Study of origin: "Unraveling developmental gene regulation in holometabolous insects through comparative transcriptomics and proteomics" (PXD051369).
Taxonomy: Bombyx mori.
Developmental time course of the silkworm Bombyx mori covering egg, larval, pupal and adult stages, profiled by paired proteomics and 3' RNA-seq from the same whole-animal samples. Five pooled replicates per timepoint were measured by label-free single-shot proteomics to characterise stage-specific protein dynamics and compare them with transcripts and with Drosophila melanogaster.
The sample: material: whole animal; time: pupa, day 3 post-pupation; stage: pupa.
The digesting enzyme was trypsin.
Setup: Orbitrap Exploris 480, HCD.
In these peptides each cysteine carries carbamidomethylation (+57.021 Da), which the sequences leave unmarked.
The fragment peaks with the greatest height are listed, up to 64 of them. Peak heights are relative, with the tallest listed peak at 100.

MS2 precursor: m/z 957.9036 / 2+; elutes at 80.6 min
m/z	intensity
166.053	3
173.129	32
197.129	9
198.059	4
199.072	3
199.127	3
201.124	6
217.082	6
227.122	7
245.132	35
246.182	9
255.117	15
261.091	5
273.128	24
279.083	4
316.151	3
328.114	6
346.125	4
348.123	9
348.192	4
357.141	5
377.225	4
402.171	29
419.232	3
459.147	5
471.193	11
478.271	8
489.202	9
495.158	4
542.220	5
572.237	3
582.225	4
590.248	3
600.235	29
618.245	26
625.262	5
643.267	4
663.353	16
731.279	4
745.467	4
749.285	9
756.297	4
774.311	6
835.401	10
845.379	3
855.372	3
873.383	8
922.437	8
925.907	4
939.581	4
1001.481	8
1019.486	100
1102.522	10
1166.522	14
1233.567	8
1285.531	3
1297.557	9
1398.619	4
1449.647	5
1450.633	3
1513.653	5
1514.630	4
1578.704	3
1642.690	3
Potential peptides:
* (ac)-VMESEMM(ox)PSGDGQTMVK (85%)
* none of these (15%)
Formula: C76H127N19O30S4; Mass error: +2.5 ppm; Bond coverage: 12 of 16; Order taken from the database: V1-M2, G10-D11, G12-Q13, V16-K17
Identified fragments:
199.072	int(ES-H2O)
217.082	int(ES)
245.132	a2
246.182	y2
255.117	b2-H2O
261.091	int(ME)
273.128	b2
279.083	int(MM(ox))
328.114	int(ESE-H2O)
346.125	int(ESE)
348.123	int(MES)
357.141	int(PSGD)
377.225	y3
402.171	b3
471.193	b4-H2O
478.271	y4
489.202	b4
495.158	int(SEMM(ox))
542.220	int(PSGDGQ)
590.248	a5
600.235	b5-H2O
618.245	b5
663.353	y6
731.279	b6-H2O
749.285	b6
835.401	y8
922.437	y9
925.907	parent-CH4SO++
1001.481	y10-H2O
1019.486	y10
1102.522	y11-CH4SO
1166.522	y11
1233.567	y12-CH4SO
1297.557	y12
1449.647	y14-CH4SO
1642.690	y15